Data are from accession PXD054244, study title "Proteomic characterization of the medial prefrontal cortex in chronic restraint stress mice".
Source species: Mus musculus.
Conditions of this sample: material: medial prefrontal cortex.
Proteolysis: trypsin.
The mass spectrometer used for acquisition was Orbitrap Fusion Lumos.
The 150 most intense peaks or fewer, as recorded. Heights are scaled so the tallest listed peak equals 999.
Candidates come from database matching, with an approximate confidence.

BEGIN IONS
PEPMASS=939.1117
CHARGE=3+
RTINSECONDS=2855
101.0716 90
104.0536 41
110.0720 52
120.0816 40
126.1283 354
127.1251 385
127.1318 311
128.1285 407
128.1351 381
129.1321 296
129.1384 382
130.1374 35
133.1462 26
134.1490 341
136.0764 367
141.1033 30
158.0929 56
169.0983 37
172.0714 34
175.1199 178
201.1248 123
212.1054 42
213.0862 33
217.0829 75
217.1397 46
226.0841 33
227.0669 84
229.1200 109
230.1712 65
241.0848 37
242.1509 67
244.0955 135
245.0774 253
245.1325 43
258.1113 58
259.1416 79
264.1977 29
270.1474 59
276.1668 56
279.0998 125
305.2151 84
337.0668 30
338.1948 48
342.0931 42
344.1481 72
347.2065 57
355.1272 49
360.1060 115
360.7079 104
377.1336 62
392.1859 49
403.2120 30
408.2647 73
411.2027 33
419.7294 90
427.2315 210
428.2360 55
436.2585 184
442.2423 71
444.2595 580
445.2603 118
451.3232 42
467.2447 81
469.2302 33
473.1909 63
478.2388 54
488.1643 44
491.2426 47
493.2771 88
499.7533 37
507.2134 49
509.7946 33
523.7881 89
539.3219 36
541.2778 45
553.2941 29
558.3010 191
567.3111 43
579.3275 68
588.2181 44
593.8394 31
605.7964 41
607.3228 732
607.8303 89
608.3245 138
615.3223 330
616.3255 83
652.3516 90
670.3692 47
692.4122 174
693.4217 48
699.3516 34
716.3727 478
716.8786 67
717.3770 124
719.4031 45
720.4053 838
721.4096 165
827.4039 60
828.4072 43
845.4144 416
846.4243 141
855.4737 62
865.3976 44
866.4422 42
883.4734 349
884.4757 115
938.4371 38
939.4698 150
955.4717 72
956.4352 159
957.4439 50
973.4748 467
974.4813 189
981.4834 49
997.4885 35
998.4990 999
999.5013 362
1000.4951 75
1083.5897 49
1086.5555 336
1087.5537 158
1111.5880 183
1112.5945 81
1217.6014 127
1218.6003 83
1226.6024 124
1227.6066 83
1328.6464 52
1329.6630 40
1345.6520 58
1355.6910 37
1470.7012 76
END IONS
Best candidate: (+304.21)-MGNLYDIDEDQMLQETGNPATR, 0.99
Formula: C111[13C]7H188N30[15N]2O43S2; Precursor error: +0.3 ppm; Explained intensity: 88%; Cleavages seen: 20 of 21; Protein: Glutamate receptor ionotropic, NMDA 2A (Grin2a, P35436); Species: Mus musculus; Order taken from the database: E9-D10
Ion assignments: 175.1199 (y_1 +R), 276.1668 (y_2 +T), 347.2065 (y_3 +A), 444.2595 (y_4 +P), 558.3010 (y_5 +N), 615.3223 (y_6 +G), 716.3727 (y_7 +T), 845.4144 (y_8 +E), 973.4748 (y_9 +Q), 1086.5555 (y_10 +L), 1217.6014 (y_11 +M), 1345.6520 (y_12 +Q), 436.2585 (b_1 +(+304.21)-M), 493.2771 (b_2 +G), 607.3228 (b_3 +N), 720.4053 (b_4 +L), 883.4734 (b_5 +Y), 998.4990 (b_6 +D), 1111.5880 (b_7 +I), 1226.6024 (b_8 +D), 1470.7012 (b_10 +ED), 158.0929 (y_1-NH3), 259.1416 (y_2-NH3), 427.2315 (y_4-NH3), 541.2778 (y_5-NH3), 699.3516 (y_7-NH3), 827.4039 (y_8-H2O), 955.4717 (y_9-H2O), 956.4352 (y_9-NH3), 478.2388 (y_9-H2O^2), 1328.6464 (y_12-NH3), 866.4422 (b_5-NH3), 981.4834 (b_6-NH3), 408.2647 (a_1), 579.3275 (a_3), 692.4122 (a_4), 855.4737 (a_5), 1083.5897 (a_7), 141.1033 (int. PA-CO), 169.0983 (int. PA), 172.0714 (int. GN), 201.1248 (int. DI-CO), 212.1054 (int. NP), 217.0829 (int. DE-CO), 217.1397 (int. ML-CO), 227.0669 (int. DE-H2O), 229.1200 (int. DI), 242.1509 (int. LQ), 244.0955 (int. DQ), 245.0774 (int. DE), 245.1325 (int. ML), 258.1113 (int. QE), 270.1474 (int. PAT), 279.0998 (int. YD), 342.0931 (int. DED-H2O), 344.1481 (int. DID), 360.1060 (int. DED), 392.1859 (int. LYD), 473.1909 (int. DIDE), 488.1643 (int. DEDQ), 507.2134 (int. YDID), 101.0716 (Imm-Q), 104.0536 (Imm-M), 136.0764 (Imm-Y), 305.2151 (whole tag), 126.1283 (reporter), 127.1251 (reporter), 127.1318 (reporter), 128.1285 (reporter), 128.1351 (reporter), 129.1321 (reporter), 129.1384 (reporter), 130.1374 (reporter), 133.1462 (reporter), 134.1490 (reporter), 428.2360 (y_4-NH3 iso1), 445.2603 (y_4 iso1), 608.3245 (b_3 iso1), 616.3255 (y_6 iso1), 693.4217 (a_4 iso1), 717.3770 (y_7 iso1), 721.4096 (b_4 iso1), 828.4072 (y_8-H2O iso1), 846.4243 (y_8 iso1), 884.4757 (b_5 iso1), 957.4439 (y_9-NH3 iso1), 974.4813 (y_9 iso1), 999.5013 (b_6 iso1), 1087.5537 (y_10 iso1), 1112.5945 (b_7 iso1), 1218.6003 (y_11 iso1), 1227.6066 (b_8 iso1)